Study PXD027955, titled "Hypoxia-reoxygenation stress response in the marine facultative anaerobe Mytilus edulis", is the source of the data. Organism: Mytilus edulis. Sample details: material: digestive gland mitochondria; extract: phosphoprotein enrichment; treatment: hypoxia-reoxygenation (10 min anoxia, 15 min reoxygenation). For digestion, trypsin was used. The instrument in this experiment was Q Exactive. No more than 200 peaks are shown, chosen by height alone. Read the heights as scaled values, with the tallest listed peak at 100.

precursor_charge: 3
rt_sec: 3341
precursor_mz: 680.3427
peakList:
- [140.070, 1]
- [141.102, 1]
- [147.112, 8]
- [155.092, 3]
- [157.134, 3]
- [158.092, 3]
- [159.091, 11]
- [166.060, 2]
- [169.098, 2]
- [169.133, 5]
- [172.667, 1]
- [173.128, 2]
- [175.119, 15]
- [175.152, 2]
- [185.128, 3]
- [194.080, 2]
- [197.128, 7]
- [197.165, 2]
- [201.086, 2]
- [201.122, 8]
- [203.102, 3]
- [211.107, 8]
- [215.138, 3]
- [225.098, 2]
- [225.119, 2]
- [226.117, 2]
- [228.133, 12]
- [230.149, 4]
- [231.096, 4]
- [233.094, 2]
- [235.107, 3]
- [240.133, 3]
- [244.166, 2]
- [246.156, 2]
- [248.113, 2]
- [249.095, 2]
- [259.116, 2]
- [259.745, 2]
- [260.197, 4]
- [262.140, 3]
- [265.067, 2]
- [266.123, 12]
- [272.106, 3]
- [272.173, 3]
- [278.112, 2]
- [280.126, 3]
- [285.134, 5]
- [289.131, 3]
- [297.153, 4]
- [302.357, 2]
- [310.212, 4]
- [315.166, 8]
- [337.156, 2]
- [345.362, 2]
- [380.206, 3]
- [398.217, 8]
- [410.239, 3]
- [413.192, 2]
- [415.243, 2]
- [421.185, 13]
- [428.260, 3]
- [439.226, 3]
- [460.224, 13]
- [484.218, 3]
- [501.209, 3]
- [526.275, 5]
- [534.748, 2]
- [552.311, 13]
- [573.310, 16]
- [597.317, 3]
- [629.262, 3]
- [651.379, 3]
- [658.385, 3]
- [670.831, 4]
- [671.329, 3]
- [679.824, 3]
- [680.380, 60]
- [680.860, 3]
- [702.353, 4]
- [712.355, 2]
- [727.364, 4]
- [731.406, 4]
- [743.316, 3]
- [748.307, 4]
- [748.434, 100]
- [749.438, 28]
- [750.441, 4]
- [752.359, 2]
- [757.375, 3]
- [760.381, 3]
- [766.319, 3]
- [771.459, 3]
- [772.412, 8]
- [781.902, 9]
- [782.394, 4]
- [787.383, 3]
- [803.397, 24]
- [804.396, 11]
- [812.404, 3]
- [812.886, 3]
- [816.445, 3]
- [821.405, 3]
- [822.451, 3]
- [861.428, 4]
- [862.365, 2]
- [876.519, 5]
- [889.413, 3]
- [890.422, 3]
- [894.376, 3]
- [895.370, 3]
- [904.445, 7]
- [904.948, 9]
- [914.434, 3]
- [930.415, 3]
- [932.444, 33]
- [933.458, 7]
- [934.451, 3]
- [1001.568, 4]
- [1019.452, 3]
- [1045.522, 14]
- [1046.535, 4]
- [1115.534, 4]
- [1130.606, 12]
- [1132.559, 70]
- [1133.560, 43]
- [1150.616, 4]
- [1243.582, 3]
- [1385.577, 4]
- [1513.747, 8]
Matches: {"IFHQAYENC(+57.02)KPVLYTR": "99%"}
Molecular formula: C93H139N25O25S
Monoisotopic mass: 2038.0095 Da
Bond coverage: 11 of 15
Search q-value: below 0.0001
Ion assignments: 748.434 = y6 | 749.438 = y6 isotope | 175.119 = y1 | 552.311 = y4 | 1513.747 = y12 | 398.217 = b3 | 876.519 = y7 | 526.275 = b4 | 731.406 = y6-NH3 | 1150.616 = y9 | 310.212 = int(PVL) | 750.441 = y6 2nd isotope | 861.428 = a7 | 651.379 = y5 | 439.226 = y3 | 757.375 = y12++ | 889.413 = b7 | 380.206 = b3-H2O | 760.381 = b6 | 812.404 = y13-H2O++ | 890.422 = b7 isotope | 821.405 = y13++ | 812.886 = y13-NH3++ | 597.317 = b5 | 158.092 = y1-NH3 | 413.192 = int(FHQ)